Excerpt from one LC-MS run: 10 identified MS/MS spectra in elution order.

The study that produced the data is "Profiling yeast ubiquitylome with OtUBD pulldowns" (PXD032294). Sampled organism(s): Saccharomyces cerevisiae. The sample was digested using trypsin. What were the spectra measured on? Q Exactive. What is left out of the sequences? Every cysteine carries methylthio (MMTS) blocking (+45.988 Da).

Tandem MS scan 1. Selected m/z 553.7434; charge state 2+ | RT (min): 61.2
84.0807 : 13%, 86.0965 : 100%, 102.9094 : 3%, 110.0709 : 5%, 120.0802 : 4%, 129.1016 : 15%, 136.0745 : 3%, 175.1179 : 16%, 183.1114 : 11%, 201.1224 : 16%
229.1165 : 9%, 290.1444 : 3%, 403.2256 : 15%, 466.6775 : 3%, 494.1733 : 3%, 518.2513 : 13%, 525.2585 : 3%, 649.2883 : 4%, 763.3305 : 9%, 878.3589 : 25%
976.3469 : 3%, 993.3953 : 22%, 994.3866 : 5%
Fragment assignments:
86.10,imm. L/I
878.36,y7
993.40,y8
175.12,y1
201.12,a2
403.23,y3
518.25,y4
763.33,y6
229.12,b2
649.29,y5
976.35,y8-NH3
290.14,y2
Call: IDDNMDLDR
How sure: 99%
Modifications: none; Monoisotopic mass: 1105.4710 Da; Error: +1.1 ppm; From protein: Translation initiation factor eIF2B subunit epsilon (GCD6, P32501); Order taken from the database: none

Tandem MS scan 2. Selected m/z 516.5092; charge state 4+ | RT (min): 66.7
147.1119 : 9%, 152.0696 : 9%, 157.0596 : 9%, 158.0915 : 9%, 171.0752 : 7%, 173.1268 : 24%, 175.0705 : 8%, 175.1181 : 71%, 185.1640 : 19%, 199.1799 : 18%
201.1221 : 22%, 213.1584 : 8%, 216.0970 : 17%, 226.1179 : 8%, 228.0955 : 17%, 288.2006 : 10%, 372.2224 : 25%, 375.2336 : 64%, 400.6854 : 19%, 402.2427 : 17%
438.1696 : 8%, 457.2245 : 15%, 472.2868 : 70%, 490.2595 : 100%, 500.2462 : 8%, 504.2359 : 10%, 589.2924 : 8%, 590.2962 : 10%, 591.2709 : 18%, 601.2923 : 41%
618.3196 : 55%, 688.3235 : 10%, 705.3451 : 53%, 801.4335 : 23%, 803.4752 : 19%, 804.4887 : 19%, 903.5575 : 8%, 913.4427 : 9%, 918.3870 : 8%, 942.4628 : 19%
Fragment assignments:
490.26,y4
175.12,y1
375.23,y3
618.32,y5
705.35,y6
601.29,y5-NH3
173.13,SL-CO internal
201.12,SL internal
400.69,b7++
216.10,SQ internal
457.22,b8++
688.32,y6-NH3
288.20,y2
913.44,b8
157.06,SS-H2O internal
158.09,y1-NH3
438.17,HGEN internal
175.07,SS internal
Call: FKHGENSLLSSGTSQDSLR
How sure: 90%
Modifications: none; Monoisotopic mass: 2062.0079 Da; Error: -0.1 ppm; From protein: ATP-dependent 6-phosphofructokinase subunit alpha (PFK1, P16861); Order taken from the database: F1-S7, L9-T13

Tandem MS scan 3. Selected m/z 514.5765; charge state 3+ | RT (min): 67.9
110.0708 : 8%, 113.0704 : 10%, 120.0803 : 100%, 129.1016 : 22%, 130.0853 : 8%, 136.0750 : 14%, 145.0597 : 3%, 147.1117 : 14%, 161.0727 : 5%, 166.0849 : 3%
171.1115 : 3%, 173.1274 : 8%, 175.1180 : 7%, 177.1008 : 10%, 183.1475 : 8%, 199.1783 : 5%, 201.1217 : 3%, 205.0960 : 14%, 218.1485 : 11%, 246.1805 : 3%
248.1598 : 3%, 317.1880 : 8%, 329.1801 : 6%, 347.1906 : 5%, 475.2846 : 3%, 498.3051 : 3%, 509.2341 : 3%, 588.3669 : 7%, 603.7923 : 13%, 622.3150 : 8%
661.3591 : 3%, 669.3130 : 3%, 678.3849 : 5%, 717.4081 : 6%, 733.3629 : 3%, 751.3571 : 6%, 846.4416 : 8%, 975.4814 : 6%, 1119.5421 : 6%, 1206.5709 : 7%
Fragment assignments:
120.08,imm. F
129.10,y1-H2O
205.10,b2
147.11,y1
603.79,y11++
218.15,y2
177.10,a2
846.44,y7
130.09,y1-NH3
1206.57,y11
588.37,y5
1119.54,y10
329.18,y3-H2O
975.48,y8
717.41,y6
347.19,y3
201.12,y2-NH3
145.06,SG internal
475.28,y4
669.31,y12++
Call: FGMSGSEEELKEAK
How sure: 99%
Modifications: none; Monoisotopic mass: 1540.7079 Da; Error: -0.2 ppm; From protein: Phospholipid-transporting ATPase DNF2 (DNF2, Q12675); Order taken from the database: F1-G2, G5-S6

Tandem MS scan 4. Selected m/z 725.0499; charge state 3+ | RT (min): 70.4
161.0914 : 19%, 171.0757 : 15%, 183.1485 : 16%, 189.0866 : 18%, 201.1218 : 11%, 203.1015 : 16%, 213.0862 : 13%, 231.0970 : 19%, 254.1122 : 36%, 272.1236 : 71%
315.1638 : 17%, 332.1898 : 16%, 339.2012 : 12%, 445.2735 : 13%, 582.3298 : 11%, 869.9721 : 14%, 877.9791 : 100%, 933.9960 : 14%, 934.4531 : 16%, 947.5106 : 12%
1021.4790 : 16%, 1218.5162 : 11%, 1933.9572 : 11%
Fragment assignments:
877.98,y15++
272.12,b3-H2O
161.09,a2
231.10,TE internal
189.09,b2
315.16,y3-NH3
203.10,TT internal
332.19,y3
171.08,b2-H2O
934.00,y16-NH3++
445.27,y4
213.09,TE-H2O internal
339.20,PIQ internal
582.33,y5
Call: STTEPIQLNNKHDLHLGQK
How sure: 90%
Modifications: none; Monoisotopic mass: 2172.1287 Da; Error: -0.4 ppm; Order taken from the database: S1-T2, T3-E4, P5-L14, G17-K19

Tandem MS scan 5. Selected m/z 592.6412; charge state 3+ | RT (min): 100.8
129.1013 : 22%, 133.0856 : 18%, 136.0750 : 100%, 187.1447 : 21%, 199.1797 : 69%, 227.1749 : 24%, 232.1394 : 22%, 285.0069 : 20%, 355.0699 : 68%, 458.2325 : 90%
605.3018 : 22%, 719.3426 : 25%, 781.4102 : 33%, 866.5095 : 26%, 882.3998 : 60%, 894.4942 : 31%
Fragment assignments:
136.08,imm. Y
458.23,y4
882.40,y7
781.41,b7
894.49,b8
866.51,a8
719.34,y6
232.14,y2
605.30,y5
Call: RPLPETSIYNFPEGR
How sure: 90%
Modifications: none; Monoisotopic mass: 1774.9002 Da; Error: +0.9 ppm; From protein: NADPH-dependent 1-acyldihydroxyacetone phosphate reductase (AYR1, P40471); Order taken from the database: R1-S7, P12-E13, G14-R15

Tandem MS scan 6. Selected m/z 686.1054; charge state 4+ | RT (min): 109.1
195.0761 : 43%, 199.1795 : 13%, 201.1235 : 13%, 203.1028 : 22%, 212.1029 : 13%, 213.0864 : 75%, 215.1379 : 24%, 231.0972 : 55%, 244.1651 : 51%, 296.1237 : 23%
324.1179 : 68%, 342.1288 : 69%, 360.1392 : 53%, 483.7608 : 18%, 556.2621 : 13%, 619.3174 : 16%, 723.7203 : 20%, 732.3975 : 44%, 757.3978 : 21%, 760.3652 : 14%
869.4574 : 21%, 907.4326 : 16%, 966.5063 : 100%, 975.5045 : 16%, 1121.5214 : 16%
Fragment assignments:
966.51,y8
213.09,b2-H2O
342.13,b3-H2O
231.10,b2
360.14,b3
244.17,y2
732.40,y6
215.14,LT internal
203.10,a2
757.40,b19+++
869.46,y7
483.76,y8++
619.32,y5
760.37,b13++
556.26,b5-H2O
201.12,TV internal
212.10,NP internal
Call: [Acetyl]-STELTVQSERAFQKQPHIFNNPK
How sure: 90%
Modifications: acetylation on the N-terminus; Monoisotopic mass: 2740.3933 Da; Error: -0.3 ppm; From protein: Small ribosomal subunit protein uS17A (RPS11A, P0CX47); Order taken from the database: S1-T2, L4-Q13, K14-Q15, P22-K23

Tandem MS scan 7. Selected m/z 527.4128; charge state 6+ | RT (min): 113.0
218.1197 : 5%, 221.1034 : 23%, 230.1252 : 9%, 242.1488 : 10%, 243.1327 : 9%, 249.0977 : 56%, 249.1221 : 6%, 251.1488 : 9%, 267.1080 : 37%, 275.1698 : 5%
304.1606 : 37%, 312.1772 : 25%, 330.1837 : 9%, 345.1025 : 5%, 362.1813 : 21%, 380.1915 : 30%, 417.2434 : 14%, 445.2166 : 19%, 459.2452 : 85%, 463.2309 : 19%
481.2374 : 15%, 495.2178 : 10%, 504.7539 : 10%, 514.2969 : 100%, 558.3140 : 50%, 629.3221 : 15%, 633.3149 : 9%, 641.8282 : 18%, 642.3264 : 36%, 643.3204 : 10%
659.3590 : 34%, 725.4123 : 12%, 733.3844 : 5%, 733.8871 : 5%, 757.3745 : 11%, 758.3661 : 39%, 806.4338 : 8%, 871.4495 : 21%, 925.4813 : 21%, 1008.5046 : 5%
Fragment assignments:
514.30,y4
249.10,b2-H2O
758.37,y6
267.11,b2
304.16,y2
380.19,b3
362.18,b3-H2O
871.45,y7
463.23,b4-H2O
629.32,y5
481.24,b4
417.24,y3
495.22,HIED internal
504.75,y8++
243.13,IE internal
251.15,HL internal
1008.50,y8
Call: EHLTEGGNM[Oxidation]AFHNHLNDFAHIEDPLER
How sure: 90%
Modifications: oxidation on M9; Monoisotopic mass: 3158.4264 Da; Error: +2.1 ppm; From protein: Inorganic phosphate transporter PHO84 (PHO84, P25297); Order taken from the database: E1-H2, E5-A19, E26-R27

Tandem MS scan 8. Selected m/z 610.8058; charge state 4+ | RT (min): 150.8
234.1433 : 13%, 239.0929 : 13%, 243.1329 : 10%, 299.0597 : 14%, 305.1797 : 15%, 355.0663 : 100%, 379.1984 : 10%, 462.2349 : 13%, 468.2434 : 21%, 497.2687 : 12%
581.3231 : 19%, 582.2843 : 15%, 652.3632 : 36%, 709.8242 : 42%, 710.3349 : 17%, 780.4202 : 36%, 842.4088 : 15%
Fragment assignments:
709.82,b12++
652.36,y6
780.42,y7
468.24,y4
581.32,y5
305.18,y3
234.14,y2
243.13,LE internal
Call: DAVKDREQFVDDLEQALYASK
How sure: 90%
Modifications: none; Monoisotopic mass: 2439.1918 Da; Error: +0.9 ppm; From protein: 6-phosphogluconate dehydrogenase, decarboxylating 1 (GND1, P38720); Order taken from the database: D1-D12, L13-E14, S20-K21

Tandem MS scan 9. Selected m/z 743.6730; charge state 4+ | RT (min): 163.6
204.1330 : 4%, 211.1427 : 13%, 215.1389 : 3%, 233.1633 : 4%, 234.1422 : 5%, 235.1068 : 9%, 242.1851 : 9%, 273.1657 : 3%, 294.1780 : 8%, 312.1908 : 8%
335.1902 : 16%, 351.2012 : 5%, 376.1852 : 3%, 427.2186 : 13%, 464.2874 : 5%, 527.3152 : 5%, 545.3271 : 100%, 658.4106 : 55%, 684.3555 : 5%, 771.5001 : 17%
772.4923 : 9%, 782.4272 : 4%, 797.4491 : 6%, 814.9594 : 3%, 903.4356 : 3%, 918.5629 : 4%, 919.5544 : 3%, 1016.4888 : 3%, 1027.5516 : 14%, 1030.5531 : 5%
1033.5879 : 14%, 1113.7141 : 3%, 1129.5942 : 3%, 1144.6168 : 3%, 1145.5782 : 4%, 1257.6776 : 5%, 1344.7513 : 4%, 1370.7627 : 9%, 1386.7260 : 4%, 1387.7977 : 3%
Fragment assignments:
545.33,y5
658.41,y6
771.50,y7
335.19,y3
1027.55,b18++
1033.59,y9
427.22,PTID internal
211.14,IP internal
1370.76,b12
242.19,b2
312.19,PTI internal
294.18,PTI-H2O internal
234.14,y2
1257.68,b11
527.32,y5-H2O
1030.55,b9
782.43,b7
918.56,y8
376.19,IDF internal
273.17,y5++
215.14,TI internal
Call: KIPIDQSTFNLLKEPTIDFLLPLTSK
How sure: 99%
Modifications: none; Monoisotopic mass: 2970.6682 Da; Error: -1.8 ppm; From protein: Nuclear migration protein NUM1 (NUM1, Q00402); Order taken from the database: K1-I2, P3-S7, T8-F9, N10-L11, K13-I17, P22-L23, S25-K26

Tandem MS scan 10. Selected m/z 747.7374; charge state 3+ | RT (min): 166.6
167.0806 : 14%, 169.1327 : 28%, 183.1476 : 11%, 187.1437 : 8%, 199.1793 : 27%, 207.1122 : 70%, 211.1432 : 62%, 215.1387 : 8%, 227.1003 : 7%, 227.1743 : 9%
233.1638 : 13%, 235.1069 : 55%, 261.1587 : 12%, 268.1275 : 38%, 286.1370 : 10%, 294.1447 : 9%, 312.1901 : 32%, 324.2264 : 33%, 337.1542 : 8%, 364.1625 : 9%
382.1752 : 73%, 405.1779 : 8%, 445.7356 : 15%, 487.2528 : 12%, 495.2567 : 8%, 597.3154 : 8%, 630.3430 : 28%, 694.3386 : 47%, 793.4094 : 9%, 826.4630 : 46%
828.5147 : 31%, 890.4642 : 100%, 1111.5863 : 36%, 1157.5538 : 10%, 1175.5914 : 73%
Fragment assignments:
890.46,y8
1175.59,y11
382.18,b3
207.11,a2
211.14,PL internal
235.11,b2
694.34,y6
826.46,y8-CH4SO
268.13,PST-H2O internal
324.23,PLL internal
312.19,TPL internal
630.34,y6-CH4SO
199.18,LL-CO internal
445.74,y8++
233.16,FL-CO internal
487.25,y9-H2O++
261.16,FL internal
183.15,PL-CO internal
286.14,PST internal
227.17,LL internal
793.41,y7
364.16,b3-H2O
294.14,y2
495.26,b4
405.18,y3-H2O
187.14,TI-CO internal
215.14,TI internal
Call: SFFLFTPLLPSTPVGTIEM[Oxidation]K
How sure: 90%
Modifications: oxidation on M19; Monoisotopic mass: 2240.1803 Da; Error: +4.5 ppm; From protein: External NADH-ubiquinone oxidoreductase 2, mitochondrial (NDE2, Q07500); Order taken from the database: S1-F2, F5-L9, P10-T12, G15-E18, M19-K20